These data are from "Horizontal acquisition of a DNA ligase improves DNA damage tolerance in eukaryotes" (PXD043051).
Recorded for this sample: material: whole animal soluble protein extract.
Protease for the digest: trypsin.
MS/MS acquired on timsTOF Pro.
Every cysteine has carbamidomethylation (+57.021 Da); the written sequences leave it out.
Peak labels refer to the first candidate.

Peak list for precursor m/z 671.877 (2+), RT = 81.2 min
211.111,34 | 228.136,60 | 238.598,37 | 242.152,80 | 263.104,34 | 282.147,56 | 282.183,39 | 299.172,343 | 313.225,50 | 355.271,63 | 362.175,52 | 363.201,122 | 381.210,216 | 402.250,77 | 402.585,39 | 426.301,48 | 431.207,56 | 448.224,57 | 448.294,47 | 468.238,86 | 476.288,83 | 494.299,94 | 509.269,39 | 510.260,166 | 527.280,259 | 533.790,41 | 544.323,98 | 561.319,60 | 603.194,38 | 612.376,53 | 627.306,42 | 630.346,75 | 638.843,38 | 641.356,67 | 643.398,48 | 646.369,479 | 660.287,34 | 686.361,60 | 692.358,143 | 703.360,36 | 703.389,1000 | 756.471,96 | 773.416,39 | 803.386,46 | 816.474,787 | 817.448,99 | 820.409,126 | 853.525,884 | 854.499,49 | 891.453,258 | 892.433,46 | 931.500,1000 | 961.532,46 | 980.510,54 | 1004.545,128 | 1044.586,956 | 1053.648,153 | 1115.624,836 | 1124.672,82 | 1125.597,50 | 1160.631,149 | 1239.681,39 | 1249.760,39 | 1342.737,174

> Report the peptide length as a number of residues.
Residue count: 12.

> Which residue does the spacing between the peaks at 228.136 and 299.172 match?
The difference is 71.036, which corresponds to alanine (A), residue mass 71.037.

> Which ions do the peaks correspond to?
m/z 211.111: b2-NH3
m/z 228.136: b2
m/z 282.147: b3-NH3
m/z 299.172: b3
m/z 402.250: y3
m/z 509.269: b5-H2O
m/z 510.260: b5-NH3
m/z 527.280: b5
m/z 646.369: y5
m/z 686.361: y6-NH3
m/z 703.389: y6
m/z 816.474: y7
m/z 931.500: y8
m/z 1044.586: y9
m/z 1115.624: y10

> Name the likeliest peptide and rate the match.
NLALDLGPFNIR
Confidence in the match: confident

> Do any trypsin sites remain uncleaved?
No missed sites.

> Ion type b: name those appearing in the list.
b2, b3 and b5.

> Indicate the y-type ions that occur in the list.
y3, y5, y6, y7, y8, y9 and y10.

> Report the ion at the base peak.
Peak at m/z 931.500, assigned y8: the last 8 residues (DLGPFNIR), charge 1+.